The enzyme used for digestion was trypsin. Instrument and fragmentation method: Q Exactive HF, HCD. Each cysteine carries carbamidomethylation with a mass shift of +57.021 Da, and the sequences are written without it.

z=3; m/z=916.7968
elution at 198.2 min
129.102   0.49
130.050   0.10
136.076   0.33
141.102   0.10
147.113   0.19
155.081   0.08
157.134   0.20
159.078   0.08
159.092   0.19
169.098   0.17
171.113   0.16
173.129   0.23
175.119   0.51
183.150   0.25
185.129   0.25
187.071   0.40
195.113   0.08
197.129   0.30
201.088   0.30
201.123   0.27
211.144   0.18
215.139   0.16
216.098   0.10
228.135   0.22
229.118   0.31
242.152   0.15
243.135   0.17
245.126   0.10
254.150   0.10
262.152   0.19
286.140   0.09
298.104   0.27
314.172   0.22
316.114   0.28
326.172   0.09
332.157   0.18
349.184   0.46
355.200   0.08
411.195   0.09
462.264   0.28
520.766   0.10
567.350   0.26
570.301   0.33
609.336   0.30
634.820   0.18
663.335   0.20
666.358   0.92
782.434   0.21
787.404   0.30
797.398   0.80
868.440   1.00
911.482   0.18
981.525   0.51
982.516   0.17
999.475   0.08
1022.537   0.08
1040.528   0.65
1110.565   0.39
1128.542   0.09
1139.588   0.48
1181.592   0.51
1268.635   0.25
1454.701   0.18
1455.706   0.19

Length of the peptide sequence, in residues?
Length: 26 residues.

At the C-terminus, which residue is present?
It is arginine (R).

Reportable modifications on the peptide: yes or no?
None to report.

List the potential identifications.
1. VPGTVLSQEEVEGELAELAMGFLSSR (95%)

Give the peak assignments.
- 175.119: y1
- 262.152: y2
- 349.184: y3
- 462.264: y4
- 609.336: y5
- 666.358: y6
- 797.398: y7
- 868.440: y8
- 981.525: y9
- 1110.565: y10
- 1181.592: y11
- 197.129: b2
- 254.150: b3
- 355.200: b4
- 567.350: b6
- 782.434: b8
- 911.482: b9
- 1040.528: b10
- 1139.588: b11
- 1268.635: b12
- 1454.701: b14
- 245.126: y2-NH3
- 332.157: y3-NH3
- 155.081: internal PG
- 157.134: internal LA-CO
- 159.078: internal GT
- 173.129: internal TV-CO
- 185.129: internal LA
- 187.071: internal EG
- 201.088: internal AE
- 201.123: internal TV
- 215.139: internal EL-CO
- 216.098: internal SQ
- 229.118: internal EV
- 243.135: internal EL
- 286.140: internal VEG
- 298.104: internal EGE-H2O
- 314.172: internal ELA
- 316.114: internal EGE
- 1455.706: b14 iso1

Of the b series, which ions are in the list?
b2, b3, b4, b6, b8, b9, b10, b11, b12 and b14.

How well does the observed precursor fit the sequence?
Computed m/z 916.7969, giving -0.1 ppm error.